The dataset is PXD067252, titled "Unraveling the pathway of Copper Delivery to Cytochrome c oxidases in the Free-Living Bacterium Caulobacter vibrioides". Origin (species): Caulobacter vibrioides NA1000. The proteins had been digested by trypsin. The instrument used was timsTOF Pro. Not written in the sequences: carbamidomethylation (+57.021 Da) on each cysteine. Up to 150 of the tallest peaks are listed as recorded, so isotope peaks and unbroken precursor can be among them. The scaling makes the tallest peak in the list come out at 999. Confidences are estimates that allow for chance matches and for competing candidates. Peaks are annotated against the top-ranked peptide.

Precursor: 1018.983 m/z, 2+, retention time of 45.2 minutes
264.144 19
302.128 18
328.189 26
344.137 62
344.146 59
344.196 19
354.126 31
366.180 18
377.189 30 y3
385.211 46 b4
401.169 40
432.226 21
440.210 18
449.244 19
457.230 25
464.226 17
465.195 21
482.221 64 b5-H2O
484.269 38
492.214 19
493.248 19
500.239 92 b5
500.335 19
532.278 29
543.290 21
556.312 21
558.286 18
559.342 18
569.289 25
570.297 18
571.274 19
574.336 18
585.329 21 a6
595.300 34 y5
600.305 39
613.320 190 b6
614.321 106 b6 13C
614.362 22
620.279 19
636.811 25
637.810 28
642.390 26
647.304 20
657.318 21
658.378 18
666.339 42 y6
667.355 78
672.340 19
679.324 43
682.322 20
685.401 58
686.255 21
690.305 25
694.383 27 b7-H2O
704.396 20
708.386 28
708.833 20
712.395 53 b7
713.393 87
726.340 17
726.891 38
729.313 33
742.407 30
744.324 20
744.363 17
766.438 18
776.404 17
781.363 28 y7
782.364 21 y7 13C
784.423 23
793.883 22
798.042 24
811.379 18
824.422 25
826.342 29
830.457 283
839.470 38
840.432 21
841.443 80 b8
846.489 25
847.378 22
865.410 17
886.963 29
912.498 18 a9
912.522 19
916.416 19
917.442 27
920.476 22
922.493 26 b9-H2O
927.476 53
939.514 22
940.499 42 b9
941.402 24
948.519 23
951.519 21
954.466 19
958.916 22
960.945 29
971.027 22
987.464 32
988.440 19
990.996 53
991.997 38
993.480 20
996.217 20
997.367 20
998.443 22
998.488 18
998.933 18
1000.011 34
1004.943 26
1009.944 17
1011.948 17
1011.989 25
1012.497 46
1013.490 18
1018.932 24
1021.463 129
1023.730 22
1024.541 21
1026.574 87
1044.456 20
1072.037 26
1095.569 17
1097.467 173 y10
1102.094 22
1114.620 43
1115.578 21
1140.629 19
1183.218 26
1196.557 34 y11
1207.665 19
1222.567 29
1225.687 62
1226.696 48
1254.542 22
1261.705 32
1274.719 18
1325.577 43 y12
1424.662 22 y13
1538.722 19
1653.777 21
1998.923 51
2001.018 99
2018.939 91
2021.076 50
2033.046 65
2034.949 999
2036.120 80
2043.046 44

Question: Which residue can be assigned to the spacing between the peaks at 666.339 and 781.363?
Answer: Taking the difference yields 115.024, in agreement with aspartate (D), residue mass 115.027.

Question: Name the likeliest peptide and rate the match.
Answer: GVIDDIVQ(deam)VSNDDAFAMAR
Estimated confidence: 99%

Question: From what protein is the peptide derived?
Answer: cysteine synthase (CCNA_03740, A0A0H3CE62), residues 255 to 273.

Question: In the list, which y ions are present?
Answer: y3, y5, y6, y7, y10, y11, y12 and y13.

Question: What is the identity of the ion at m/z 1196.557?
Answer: The ion at m/z 1196.557 is y11, corresponding to the last 11 residues (VSNDDAFAMAR), charge 1+.

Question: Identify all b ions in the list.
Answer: b4, b5, b6, b7, b8 and b9.